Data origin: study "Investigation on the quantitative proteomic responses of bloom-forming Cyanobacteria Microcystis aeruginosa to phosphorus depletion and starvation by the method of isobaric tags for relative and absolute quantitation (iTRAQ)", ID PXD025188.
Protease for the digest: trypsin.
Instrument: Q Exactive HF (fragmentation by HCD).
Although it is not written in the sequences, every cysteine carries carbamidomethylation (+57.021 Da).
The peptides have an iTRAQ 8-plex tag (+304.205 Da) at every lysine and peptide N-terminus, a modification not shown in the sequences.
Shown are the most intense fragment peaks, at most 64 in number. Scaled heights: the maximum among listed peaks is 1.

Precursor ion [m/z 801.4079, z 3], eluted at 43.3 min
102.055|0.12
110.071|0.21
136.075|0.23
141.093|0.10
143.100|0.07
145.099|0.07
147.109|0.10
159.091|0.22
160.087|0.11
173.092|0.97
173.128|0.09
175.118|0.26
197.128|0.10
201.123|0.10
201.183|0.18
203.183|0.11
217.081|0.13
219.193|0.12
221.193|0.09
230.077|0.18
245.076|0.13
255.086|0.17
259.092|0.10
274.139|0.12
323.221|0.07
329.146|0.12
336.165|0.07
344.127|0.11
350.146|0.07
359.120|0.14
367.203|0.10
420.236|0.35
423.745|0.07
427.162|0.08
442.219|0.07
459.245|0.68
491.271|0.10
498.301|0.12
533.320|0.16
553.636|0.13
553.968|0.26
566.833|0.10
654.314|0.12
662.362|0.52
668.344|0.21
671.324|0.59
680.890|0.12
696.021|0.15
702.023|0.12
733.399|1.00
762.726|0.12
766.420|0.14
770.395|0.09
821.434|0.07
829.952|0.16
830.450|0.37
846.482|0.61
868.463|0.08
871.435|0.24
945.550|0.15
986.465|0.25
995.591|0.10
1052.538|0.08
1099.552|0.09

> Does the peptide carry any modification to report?
No reportable modification.

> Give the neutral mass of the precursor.
2401.202 Da; that is (m/z − 1.00728) times 3.

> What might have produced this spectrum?
#1 DLEAIVNDEIDTVPDHFR - 0.99

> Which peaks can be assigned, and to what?
Imm-E at 102.055; Imm-H at 110.071; internal-TV-CO at 173.128; y1 at 175.118; internal-VP at 197.128; internal-TV at 201.123; internal-DT at 217.081; internal-ND at 230.077; internal-DE at 245.076; internal-VND at 329.146; y5^2 at 336.165; internal-PDH at 350.146; internal-NDE at 359.120; b1 at 420.236; y3-NH3 at 442.219; y3 at 459.245; b2 at 533.320; b3 at 662.362; y5 at 671.324; b4 at 733.399; y6 at 770.395; b5 at 846.482; y7 at 871.435; b6 at 945.550; y8 at 986.465; y9 at 1099.552

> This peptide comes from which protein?
2-isopropylmalate synthase (leuA, B0JGK2), residues 392 to 409.

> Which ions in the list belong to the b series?
b1, b2, b3, b4, b5 and b6.

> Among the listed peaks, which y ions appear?
y1, y3, y5, y6, y7, y8 and y9.